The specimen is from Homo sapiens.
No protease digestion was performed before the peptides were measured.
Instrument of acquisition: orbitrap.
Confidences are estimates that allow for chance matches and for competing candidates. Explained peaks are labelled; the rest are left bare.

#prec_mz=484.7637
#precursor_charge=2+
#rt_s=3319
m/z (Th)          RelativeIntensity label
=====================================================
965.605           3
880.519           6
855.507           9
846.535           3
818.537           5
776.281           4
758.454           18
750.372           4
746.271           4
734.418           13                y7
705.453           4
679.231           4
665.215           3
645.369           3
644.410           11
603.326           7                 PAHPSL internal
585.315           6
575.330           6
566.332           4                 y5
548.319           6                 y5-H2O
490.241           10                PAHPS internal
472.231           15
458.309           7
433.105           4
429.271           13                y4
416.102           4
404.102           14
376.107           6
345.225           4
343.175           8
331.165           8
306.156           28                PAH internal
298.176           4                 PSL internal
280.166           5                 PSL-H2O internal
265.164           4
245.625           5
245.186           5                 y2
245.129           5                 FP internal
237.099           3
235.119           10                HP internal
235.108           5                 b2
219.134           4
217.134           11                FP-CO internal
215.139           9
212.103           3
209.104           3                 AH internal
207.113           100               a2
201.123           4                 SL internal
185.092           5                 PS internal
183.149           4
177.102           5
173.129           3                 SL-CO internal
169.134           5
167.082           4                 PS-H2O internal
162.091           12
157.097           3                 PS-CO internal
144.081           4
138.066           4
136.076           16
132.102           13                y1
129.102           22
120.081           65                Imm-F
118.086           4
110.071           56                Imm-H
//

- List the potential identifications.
  SFPAHPSLL (0.98)

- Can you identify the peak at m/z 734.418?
  It is y7 at m/z 734.418: the last 7 residues (PAHPSLL), charge 1+.